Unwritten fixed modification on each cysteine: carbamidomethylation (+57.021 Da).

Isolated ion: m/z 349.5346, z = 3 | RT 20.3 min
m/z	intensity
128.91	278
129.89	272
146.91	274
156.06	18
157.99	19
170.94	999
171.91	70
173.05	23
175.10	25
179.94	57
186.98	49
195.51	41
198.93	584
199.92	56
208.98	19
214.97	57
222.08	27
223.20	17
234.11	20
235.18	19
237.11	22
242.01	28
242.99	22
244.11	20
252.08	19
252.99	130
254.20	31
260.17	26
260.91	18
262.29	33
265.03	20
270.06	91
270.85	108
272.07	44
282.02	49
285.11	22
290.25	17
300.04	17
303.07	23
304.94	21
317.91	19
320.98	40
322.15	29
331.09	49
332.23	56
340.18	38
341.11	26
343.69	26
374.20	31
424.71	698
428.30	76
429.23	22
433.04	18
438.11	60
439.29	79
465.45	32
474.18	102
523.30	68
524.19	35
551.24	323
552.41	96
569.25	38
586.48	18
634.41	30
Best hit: VVTLEDSRK
Posterior probability: 0.99
Also possible: none
PTMs: none; Theoretical neutral mass: 1045.5768 Da; Mass error: +5.0 ppm; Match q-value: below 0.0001; Source protein: Uncharacterized protein YggN (yggN, P0ADT1); Neutral mass: 1045.582 Da
Peak identities: y1 = 146.91, a2 = 170.94, y4^2 = 252.99, y7^2 = 424.71, y8^2 = 474.18, y5 = 634.41

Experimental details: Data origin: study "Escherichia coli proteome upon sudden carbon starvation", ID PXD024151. The biological source of the sample is Escherichia coli. Proteins were digested with trypsin. The measurements used LTQ Orbitrap Elite as the mass spectrometer and CID for fragmentation. Low-resolution MS/MS; allow 0.5 m/z on fragment masses.